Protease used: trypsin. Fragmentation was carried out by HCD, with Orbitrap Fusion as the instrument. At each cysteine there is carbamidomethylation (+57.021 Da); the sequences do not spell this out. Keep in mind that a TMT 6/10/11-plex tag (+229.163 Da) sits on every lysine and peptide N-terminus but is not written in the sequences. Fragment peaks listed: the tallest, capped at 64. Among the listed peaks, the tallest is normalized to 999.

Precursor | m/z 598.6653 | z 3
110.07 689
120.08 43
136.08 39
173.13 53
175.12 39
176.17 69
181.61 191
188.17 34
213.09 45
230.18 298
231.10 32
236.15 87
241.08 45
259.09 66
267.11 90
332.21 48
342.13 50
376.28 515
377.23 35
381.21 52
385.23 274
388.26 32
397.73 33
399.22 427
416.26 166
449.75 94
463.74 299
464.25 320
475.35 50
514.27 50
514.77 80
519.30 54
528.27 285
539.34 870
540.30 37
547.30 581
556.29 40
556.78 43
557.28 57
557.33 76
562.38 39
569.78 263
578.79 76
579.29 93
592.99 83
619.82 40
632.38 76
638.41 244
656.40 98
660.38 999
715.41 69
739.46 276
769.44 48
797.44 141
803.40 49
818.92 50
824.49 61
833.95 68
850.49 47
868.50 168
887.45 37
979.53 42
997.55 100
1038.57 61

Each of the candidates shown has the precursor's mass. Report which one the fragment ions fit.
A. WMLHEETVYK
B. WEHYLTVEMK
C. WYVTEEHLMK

A. Matched b and y ions stand at 14 for A, 2 for B and 2 for C.

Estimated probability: 99%
Fragment ions:
y1 +K: 376.28
y2 +Y: 539.34
y3 +V: 638.41
y4 +T: 739.46
y5 +E: 868.50
y6 +E: 997.55
b1 +W: 416.26
b2 +M: 547.30
b3 +L: 660.38
b4 +H: 797.44
b4^2+: 399.22
b5^2+ +E: 463.74
b6^2+ +E: 528.27
b7^2+ +T: 578.79
y5-H2O: 850.49
y6-H2O: 979.53
b7-H2O^2+: 569.78
a1: 388.26
a2: 519.30
a3: 632.38
a4: 769.44
prec-NH3^3+: 592.99
internal ET-H2O: 213.09
internal ET: 231.10
internal EE-H2O: 241.08
internal EE: 259.09
internal HE: 267.11
Imm-H: 110.07
Imm-Y: 136.08
b5^2+ M+1: 464.25
b7^2+ M+1: 579.29